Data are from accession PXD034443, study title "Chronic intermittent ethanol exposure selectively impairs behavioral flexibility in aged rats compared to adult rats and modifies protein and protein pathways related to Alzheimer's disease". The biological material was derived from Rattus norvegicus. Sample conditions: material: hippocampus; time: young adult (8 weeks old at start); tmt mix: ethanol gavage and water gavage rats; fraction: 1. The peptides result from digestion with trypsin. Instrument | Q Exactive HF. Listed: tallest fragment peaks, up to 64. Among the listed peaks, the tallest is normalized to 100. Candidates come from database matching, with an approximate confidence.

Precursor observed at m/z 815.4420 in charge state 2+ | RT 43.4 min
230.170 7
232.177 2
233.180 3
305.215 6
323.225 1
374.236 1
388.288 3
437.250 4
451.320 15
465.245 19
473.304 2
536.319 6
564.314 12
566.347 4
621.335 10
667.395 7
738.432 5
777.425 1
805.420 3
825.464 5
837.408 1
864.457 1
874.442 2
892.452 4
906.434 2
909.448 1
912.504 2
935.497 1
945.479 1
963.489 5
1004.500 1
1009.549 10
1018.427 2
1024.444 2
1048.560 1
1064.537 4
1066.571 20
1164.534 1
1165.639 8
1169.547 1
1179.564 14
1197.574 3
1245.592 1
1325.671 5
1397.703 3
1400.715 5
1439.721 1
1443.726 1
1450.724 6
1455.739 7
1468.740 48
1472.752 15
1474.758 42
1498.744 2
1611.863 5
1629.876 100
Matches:
1. (tmtpro)-C(cam)VGPSSATDK(tmtpro): 99%
Molecular formula: C56[13C]14H118N14[15N]4O23S
Monoisotopic mass: 1628.8689 Da
Explained intensity: 61%
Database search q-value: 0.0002
Protein's organism: Rattus norvegicus
Observed mass: 1628.869 Da
Order not shown by the fragments: none
Interpreted peaks: 451.320 y1, 566.347 y2, 667.395 y3, 738.432 y4, 825.464 y5, 912.504 y6, 1009.549 y7, 1066.571 y8, 1165.639 y9, 465.245 b1, 564.314 b2, 621.335 b3, 805.420 b5, 892.452 b6, 963.489 b7, 1064.537 b8, 1179.564 b9, 1048.560 y8-H2O, 874.442 b6-H2O, 945.479 b7-H2O, 437.250 a1, 536.319 a2, 777.425 a5, 864.457 a6, 935.497 a7, 1629.876 precursor, 305.215 whole tag